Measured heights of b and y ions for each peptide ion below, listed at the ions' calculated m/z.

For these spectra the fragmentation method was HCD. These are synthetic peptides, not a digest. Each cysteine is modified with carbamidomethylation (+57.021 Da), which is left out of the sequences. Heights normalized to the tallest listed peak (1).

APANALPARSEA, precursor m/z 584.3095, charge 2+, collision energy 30
```
630.321, 1.000 = y6
548.791, 0.320 = y11(2+)
743.405, 0.310 = y7
928.485, 0.270 = y9
999.522, 0.260 = y10
169.097, 0.240 = b2
814.442, 0.230 = y8
354.177, 0.200 = b4
425.214, 0.140 = b5
240.134, 0.120 = b3
538.298, 0.120 = b6
539.786, 0.100 = b11(2+)
462.231, 0.030 = y4
533.268, 0.020 = y5
```

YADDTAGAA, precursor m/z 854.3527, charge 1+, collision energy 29
```
350.135, 1.000 = b3
465.162, 0.920 = b4
235.108, 0.860 = b2
566.209, 0.650 = b5
765.305, 0.520 = b8
694.268, 0.480 = b7
```

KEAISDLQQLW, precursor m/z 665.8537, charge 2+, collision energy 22
```
1013.526, 1.000 = b9
1126.610, 0.940 = b10
507.267, 0.850 = b9(2+)
205.097, 0.700 = y1
563.809, 0.610 = b10(2+)
318.181, 0.470 = y2
885.468, 0.330 = b8
442.266, 0.290 = b4
757.409, 0.190 = b7
443.237, 0.130 = b8(2+)
446.240, 0.130 = y3
644.325, 0.090 = b6
889.441, 0.090 = y7
574.298, 0.070 = y4
529.298, 0.060 = b5
329.182, 0.050 = b3
687.382, 0.030 = y5
258.145, 0.020 = b2
379.208, 0.020 = b7(2+)
1002.525, 0.020 = y8
802.409, 0.010 = y6
1073.563, 0.010 = y9
```

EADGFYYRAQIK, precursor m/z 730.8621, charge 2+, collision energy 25
```
573.309, 1.000 = y9(2+)
941.520, 0.300 = y7
630.822, 0.290 = y10(2+)
147.113, 0.240 = y1
666.341, 0.230 = y11(2+)
1201.527, 0.200 = b10
1314.611, 0.190 = b11
260.197, 0.180 = y2
778.457, 0.180 = y6
601.267, 0.110 = b10(2+)
1260.637, 0.110 = y10
1145.610, 0.090 = y9
615.394, 0.080 = y5
459.293, 0.070 = y4
520.204, 0.070 = b5
1088.589, 0.060 = y8
201.087, 0.050 = b2
1002.432, 0.050 = b8
657.809, 0.040 = b11(2+)
1073.469, 0.040 = b9
316.114, 0.030 = b3
373.135, 0.030 = b4
471.264, 0.030 = y7(2+)
544.798, 0.030 = y8(2+)
683.267, 0.030 = b6
388.255, 0.020 = y3
537.238, 0.010 = b9(2+)
846.330, 0.010 = b7
```

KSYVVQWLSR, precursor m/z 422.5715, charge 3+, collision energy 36
```
561.314, 1.000 = y4
375.235, 0.780 = y3
478.266, 0.530 = b4
175.119, 0.520 = y1
262.151, 0.510 = y2
689.373, 0.250 = y5
577.334, 0.160 = b5
379.198, 0.120 = b3
216.134, 0.110 = b2
705.393, 0.020 = b6
188.121, 0.010 = y3(2+)
```

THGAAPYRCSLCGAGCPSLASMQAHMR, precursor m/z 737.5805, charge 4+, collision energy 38
```
239.114, 1.000 = b2
860.387, 0.670 = y7
931.424, 0.670 = y8
175.119, 0.660 = y1
716.316, 0.320 = b13(2+)
642.314, 0.290 = y5
514.255, 0.280 = y4
1228.593, 0.250 = y11
296.135, 0.230 = b3
773.355, 0.230 = y6
1044.508, 0.230 = y9
1131.540, 0.200 = y10
780.346, 0.190 = b15(2+)
367.172, 0.170 = b4
438.210, 0.170 = b5
751.835, 0.160 = b14(2+)
1321.578, 0.160 = b25(2+)
607.790, 0.150 = b11(2+)
443.218, 0.120 = y3
551.248, 0.110 = b10(2+)
306.159, 0.080 = y2
466.215, 0.070 = y8(2+)
606.261, 0.070 = b17(3+)
687.806, 0.070 = b12(2+)
1214.573, 0.070 = b11
```

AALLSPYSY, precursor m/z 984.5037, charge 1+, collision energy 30
```
529.229, 1.000 = y4
256.166, 0.440 = b3
616.261, 0.270 = y5
269.113, 0.150 = y2
456.282, 0.150 = b5
432.177, 0.130 = y3
369.250, 0.070 = b4
182.081, 0.050 = y1
553.334, 0.040 = b6
143.081, 0.030 = b2
```

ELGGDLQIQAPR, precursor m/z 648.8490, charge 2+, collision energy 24
```
584.352, 1.000 = y5
1054.564, 0.950 = y10
471.267, 0.880 = y4
712.410, 0.880 = y6
343.209, 0.810 = y3
272.172, 0.730 = y2
825.494, 0.390 = y7
243.134, 0.270 = b2
527.786, 0.240 = y10(2+)
940.521, 0.180 = y8
997.543, 0.170 = y9
954.489, 0.110 = b9
472.204, 0.100 = b5
1025.526, 0.100 = b10
585.288, 0.070 = b6
300.155, 0.050 = b3
175.119, 0.040 = y1
357.177, 0.040 = b4
413.251, 0.040 = y7(2+)
```

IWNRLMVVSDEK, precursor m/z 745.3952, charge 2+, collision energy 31
```
1214.635, 1.000 = b10
276.155, 0.750 = y2
478.214, 0.562 = y4
1012.576, 0.500 = b8
147.113, 0.438 = y1
913.508, 0.375 = b7
1343.678, 0.312 = b11
577.283, 0.250 = y5
391.182, 0.188 = y3
814.439, 0.188 = b6
676.351, 0.125 = y6
688.853, 0.125 = y11(2+)
1099.608, 0.125 = b9
300.171, 0.062 = b2
570.315, 0.062 = b4
683.399, 0.062 = b5
1190.620, 0.062 = y10
```

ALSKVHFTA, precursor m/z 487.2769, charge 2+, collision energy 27
```
789.425, 1.000 = y7
442.753, 0.450 = b8(2+)
636.383, 0.420 = b6
185.128, 0.390 = b2
191.103, 0.310 = y2
451.758, 0.260 = y8(2+)
783.451, 0.240 = b7
392.229, 0.230 = b7(2+)
395.216, 0.220 = y7(2+)
475.230, 0.120 = y4
702.393, 0.120 = y6
318.695, 0.090 = b6(2+)
338.171, 0.080 = y3
574.298, 0.080 = y5
499.324, 0.060 = b5
902.509, 0.050 = y8
272.160, 0.030 = b3
400.255, 0.020 = b4
```

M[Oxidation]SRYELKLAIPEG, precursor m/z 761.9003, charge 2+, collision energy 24
```
302.135, 1.000 = y3
1221.666, 0.470 = b10
611.337, 0.290 = b10(2+)
554.795, 0.150 = b9(2+)
796.366, 0.080 = b6
415.219, 0.060 = y4
724.384, 0.060 = b12(2+)
519.276, 0.050 = b8(2+)
1108.582, 0.050 = b9
659.863, 0.040 = b11(2+)
683.282, 0.030 = b5
924.461, 0.030 = b7
1037.545, 0.030 = b8
205.082, 0.020 = y2
462.734, 0.010 = b7(2+)
```